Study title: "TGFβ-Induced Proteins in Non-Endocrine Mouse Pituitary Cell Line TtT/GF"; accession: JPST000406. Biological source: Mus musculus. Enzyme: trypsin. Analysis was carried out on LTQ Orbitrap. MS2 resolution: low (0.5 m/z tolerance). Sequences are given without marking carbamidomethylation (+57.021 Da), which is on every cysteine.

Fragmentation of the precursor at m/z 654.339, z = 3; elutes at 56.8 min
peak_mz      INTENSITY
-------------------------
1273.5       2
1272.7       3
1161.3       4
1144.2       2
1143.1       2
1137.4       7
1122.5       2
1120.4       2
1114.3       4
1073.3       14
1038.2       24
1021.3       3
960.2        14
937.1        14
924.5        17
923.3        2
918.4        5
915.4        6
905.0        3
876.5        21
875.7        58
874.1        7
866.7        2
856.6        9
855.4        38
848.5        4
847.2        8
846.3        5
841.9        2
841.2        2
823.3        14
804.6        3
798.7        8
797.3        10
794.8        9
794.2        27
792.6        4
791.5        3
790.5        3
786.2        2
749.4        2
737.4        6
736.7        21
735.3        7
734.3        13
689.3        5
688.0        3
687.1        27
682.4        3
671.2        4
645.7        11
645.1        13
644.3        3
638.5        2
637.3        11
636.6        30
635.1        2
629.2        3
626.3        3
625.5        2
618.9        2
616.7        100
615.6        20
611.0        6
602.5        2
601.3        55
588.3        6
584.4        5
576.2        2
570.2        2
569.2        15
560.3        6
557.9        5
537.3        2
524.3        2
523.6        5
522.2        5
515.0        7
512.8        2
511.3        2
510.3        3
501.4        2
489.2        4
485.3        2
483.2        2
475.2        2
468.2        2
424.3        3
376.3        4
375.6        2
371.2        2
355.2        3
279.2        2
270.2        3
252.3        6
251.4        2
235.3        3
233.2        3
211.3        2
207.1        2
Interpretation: LPYDVTPEQALSHEEVK(+6), probability 99%
Molecular formula: C81[13C]6H135N21O30
Calculated monoisotopic mass: 1959.9885 Da
Matched intensity: 44%
Cleavages seen: 11 of 16
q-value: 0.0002
Protein match: Ras GTPase-activating-like protein IQGAP1 (Iqgap1, Q9JKF1)
Position in protein: 1112-1128
Taxon: Mus musculus
Annotated peaks: y2 (252.3) | y4 (510.3) | y6 (734.3) | y8 (918.4) | y11 (1272.7) | y11^2 (636.6) | y12^2 (687.1) | y13^2 (736.7) | y14^2 (794.2) | y15^2 (875.7) | y16^2 (924.5) | y16^3 (616.7) | b2 (211.3) | b4 (489.2) | b6 (689.3) | b15^2 (855.4) | b16^2 (905.0) | y6 iso1 (735.3) | y11 iso1 (1273.5)